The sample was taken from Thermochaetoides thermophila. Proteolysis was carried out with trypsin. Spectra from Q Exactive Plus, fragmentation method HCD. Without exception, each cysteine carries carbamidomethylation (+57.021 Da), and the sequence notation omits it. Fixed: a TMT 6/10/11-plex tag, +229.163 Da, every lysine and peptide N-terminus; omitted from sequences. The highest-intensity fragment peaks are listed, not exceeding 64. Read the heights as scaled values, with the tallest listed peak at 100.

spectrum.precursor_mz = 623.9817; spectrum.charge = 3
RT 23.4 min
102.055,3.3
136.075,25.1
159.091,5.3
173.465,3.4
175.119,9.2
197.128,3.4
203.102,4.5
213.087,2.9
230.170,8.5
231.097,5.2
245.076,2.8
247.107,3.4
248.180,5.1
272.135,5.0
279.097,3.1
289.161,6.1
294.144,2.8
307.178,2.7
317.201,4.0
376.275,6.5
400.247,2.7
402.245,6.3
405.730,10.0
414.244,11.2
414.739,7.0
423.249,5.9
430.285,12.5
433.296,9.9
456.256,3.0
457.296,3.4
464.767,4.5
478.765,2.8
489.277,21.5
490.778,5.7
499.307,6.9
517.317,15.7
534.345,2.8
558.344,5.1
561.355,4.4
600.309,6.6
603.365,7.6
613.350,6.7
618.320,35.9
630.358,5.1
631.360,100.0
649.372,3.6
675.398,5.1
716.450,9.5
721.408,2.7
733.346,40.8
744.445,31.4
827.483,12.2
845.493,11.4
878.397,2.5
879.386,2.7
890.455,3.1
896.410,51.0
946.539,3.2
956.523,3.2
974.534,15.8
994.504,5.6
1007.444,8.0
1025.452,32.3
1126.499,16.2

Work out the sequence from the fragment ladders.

For the precursor at m/z 623.9817 in charge state 3+, the neutral mass is 1868.923 Da.

The y-ion series, read from the C-terminus, with a start of 19.018 (water plus a proton):
y1 175.119: +156.101 = R
y2 289.161: +114.042 = N
y3 402.245: +113.084 = L/I
y4 489.277: +87.032 = S
y5 618.320: +129.043 = E
y6 733.346: +115.026 = D
y7 896.410: +163.064 = Y
y8 1025.452: +129.042 = E
y9 1126.499: +101.047 = T
Step from the last y ion to MH+: 743.43 = a gap (residues unknown)

Reading the b ions from the N-terminus, with a proton (1.007) as the start:
b1 317.201: +316.194 = S with the terminal +229.16
b2 430.285: +113.084 = L/I
b3 517.317: +87.032 = S
b4 631.360: +114.043 = N
b5 744.445: +113.085 = L/I
b6 845.493: +101.048 = T
b7 974.534: +129.041 = E

SLSNLTEYDESLNR is the matched peptide, and its calculated mass is 1868.932 Da. These steps cannot tell L from I.

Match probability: 0.99
Fragment assignments: immonium E (102.055) | immonium Y (136.075) | y1 (175.119) | internal TE-CO (203.102) | internal TE-H2O (213.087) | whole tag (230.170) | internal TE (231.097) | internal DE (245.076) | y2-NH3 (272.135) | internal YD (279.097) | y2 (289.161) | b1 (317.201) | y3 (402.245) | b2 (430.285) | y4 (489.277) | b3-H2O (499.307) | b3 (517.317) | y5-H2O (600.309) | a4 (603.365) | b4-H2O (613.350) | y5 (618.320) | b4 (631.360) | a5 (716.450) | y6 (733.346) | b5 (744.445) | b6-H2O (827.483) | b6 (845.493) | y7-H2O (878.397) | y7-NH3 (879.386) | y7 (896.410) | a7 (946.539) | b7-H2O (956.523) | b7 (974.534) | y8-H2O (1007.444) | y8 (1025.452) | y9 (1126.499)